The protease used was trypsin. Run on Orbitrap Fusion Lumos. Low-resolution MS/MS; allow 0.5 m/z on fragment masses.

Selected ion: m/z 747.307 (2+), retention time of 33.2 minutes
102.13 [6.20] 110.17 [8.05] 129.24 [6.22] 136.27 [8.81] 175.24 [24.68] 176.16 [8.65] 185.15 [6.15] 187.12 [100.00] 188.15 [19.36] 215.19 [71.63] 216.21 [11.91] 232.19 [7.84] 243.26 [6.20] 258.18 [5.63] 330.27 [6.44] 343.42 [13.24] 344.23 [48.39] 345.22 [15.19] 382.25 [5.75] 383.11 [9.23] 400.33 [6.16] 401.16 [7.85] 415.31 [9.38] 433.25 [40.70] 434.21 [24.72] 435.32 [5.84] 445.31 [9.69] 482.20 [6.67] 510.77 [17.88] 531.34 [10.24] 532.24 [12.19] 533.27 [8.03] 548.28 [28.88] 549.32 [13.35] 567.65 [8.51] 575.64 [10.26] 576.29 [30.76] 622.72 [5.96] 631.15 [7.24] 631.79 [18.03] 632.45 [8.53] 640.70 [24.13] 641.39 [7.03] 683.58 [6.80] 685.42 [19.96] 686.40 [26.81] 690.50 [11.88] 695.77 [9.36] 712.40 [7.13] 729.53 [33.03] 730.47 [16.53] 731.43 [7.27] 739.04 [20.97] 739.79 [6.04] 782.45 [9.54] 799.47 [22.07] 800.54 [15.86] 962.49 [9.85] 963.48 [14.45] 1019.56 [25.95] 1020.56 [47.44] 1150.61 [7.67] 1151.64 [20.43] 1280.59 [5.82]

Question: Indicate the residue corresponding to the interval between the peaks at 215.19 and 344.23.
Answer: A difference of 129.04 is observed; it matches glutamate (E), residue mass 129.04.

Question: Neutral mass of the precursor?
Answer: 1492.599 Da, found by subtracting 1.00728 from the m/z and multiplying the difference by 2.

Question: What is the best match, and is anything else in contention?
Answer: DVEMGYNHDSNGR
Confidence in the match: 0.99

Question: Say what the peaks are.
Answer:
y(1) 175.24
y(2) 232.19
y(4) 433.25
y(5) 548.28
y(6) 685.42
y(6)++ 343.42
y(7) 799.47
y(7)++ 400.33
y(8) 962.49
y(9) 1019.56
y(10) 1150.61
b(2) 215.19
b(3) 344.23
b(5) 532.24
y(4)-H2O 415.31
y(7)-NH3 782.45
a(2) 187.12
y(5)-NH3 or b(9)++ 531.34
imm. H 110.17
imm. Y 136.27
y(5) isotope 549.32

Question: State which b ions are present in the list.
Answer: b2, b3 and b5.

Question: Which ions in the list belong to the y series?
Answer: y1, y2, y4, y5, y6, y7, y8, y9 and y10.